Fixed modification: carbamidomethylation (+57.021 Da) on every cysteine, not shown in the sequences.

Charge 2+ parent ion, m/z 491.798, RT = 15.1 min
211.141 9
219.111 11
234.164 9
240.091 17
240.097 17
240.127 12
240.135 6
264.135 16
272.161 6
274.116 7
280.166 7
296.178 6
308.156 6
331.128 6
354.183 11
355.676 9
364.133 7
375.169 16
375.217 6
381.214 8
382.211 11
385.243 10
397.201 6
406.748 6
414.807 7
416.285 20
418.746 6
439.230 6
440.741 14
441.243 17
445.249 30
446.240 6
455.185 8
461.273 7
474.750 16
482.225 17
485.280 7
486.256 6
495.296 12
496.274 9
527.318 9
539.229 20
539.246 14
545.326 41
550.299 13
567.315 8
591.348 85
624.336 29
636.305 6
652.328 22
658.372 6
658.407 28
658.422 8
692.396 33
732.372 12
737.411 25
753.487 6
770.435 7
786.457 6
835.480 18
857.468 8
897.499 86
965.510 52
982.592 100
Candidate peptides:
#1 LT(-h2o)QIEGIVK, probable
Modifications: dehydration on T2
Monoisotopic mass: 981.5859 Da
Bonds covered: 6 of 8
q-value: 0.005
Source protein: Uncharacterized protein (Amuc_0332, B2UMW5)
Position in protein: 75-83
Species: Akkermansia muciniphila
Observed mass: 981.581 Da
Order taken from the database: L1-T2, V8-K9
Marked peaks:
b3-NH3	308.156
y4	416.285
y5-H2O	527.318
y5	545.326
b5	567.315
b6	624.336
y6	658.407
b7	737.411
y7	786.457
precursor	982.592

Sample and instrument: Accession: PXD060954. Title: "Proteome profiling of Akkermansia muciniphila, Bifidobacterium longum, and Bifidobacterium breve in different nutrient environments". Sampled organism(s): Akkermansia muciniphila ATCC BAA-835. The sample: strain: ATCC BAA-835; treatment: monoculture; medium: BHI base medium; material: cell pellet; time: 24 h. The protein sample was treated with trypsin for digestion. Run on timsTOF Pro.